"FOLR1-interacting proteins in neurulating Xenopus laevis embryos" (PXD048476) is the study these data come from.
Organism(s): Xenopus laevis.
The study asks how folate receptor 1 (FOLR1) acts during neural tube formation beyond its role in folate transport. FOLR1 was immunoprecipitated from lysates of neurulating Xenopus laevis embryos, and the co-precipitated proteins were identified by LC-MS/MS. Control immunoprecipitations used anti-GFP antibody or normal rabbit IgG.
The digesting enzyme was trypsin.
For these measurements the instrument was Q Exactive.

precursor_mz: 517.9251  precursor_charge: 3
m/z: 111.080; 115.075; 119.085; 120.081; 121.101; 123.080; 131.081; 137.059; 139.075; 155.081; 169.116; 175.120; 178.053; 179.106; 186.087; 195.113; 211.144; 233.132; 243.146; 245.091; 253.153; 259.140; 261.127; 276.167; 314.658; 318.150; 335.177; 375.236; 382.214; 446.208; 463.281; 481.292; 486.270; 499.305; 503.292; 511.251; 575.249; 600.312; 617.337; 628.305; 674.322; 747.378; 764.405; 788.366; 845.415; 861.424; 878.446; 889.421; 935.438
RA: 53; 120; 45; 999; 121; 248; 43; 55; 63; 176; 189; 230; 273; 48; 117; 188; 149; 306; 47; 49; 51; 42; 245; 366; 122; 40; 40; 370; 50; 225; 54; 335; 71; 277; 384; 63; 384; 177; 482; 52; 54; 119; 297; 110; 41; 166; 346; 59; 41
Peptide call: M[+15.9949]LGQEVNFNQVTR, firm
Molecular formula: C65H106N20O22S | Theoretical neutral mass: 1550.7511 Da | Error: +1.5 ppm | Explained intensity: 66% | Cleavages seen: 11 of 12 | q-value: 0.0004 | Precursor neutral mass: 1550.753 Da
Explained peaks: F immonium (120.081), y1 (175.120), internal-GQ (186.087), a2 (233.132), y4-H2O++ (243.146), y2-NH3 (259.140), b2 (261.127), y2 (276.167), b3 (318.150), y3 (375.236), b4 (446.208), y4-NH3 (486.270), y4 (503.292), b5-CH4SO (511.251), b5 (575.249), y5-NH3 (600.312), y5 (617.337), b6 (674.322), y6-NH3 (747.378), y6 (764.405), b7 (788.366), y7-NH3 (861.424), y7 (878.446), b8 (935.438)